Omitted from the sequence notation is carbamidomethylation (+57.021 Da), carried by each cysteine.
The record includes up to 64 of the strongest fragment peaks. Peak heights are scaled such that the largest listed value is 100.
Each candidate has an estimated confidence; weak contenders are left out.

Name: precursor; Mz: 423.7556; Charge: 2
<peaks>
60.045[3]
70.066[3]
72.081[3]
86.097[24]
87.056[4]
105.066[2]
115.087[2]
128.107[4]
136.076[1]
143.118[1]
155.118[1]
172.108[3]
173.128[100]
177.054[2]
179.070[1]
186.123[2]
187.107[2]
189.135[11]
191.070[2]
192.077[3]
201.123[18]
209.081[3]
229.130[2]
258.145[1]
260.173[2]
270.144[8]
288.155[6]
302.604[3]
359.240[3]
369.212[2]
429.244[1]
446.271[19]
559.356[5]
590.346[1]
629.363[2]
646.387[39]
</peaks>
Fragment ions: y1 +R[+14.0157] 189.135, y2 +A 260.173, y3 +V 359.240, y4 +S 446.271, y5 +I 559.356, y6 +S 646.387, b2 +SI 201.123, b3 +S 288.155, y1-NH3 172.108, y4-NH3 429.244, y6-NH3 629.363, b3-H2O 270.144, a1 60.045, a2 173.128, SV internal 187.107, SVA internal 258.145, V immonium 72.081, L/I immonium 86.097
Candidates: {"SISISVAR[+14.0157]": "probable"}
Formula: C36H67N11O12; Matched intensity: 86%; Bond coverage: 6 of 7; Protein match: Keratin, type II cytoskeletal 1 (KRT1, P04264); Residues: 75-82; Organism: Homo sapiens; Precursor neutral mass: 845.497 Da; Stretches of unproven order: S1-I2

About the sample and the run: organism=Plasmodium falciparum 3D7. Sample conditions: material: parasite lysate (asexual erythrocytic stages); genotype: PfCullin-1 GFP knock-in; treatment: GFP-Trap immunoprecipitation; time: asynchronous culture; medium: RPMI 1640-albumax with human erythrocytes; extract: GFP-Trap eluate, in-gel tryptic digest. Cleaved with trypsin. The instrument in this experiment was Q Exactive HF; ions were fragmented by HCD.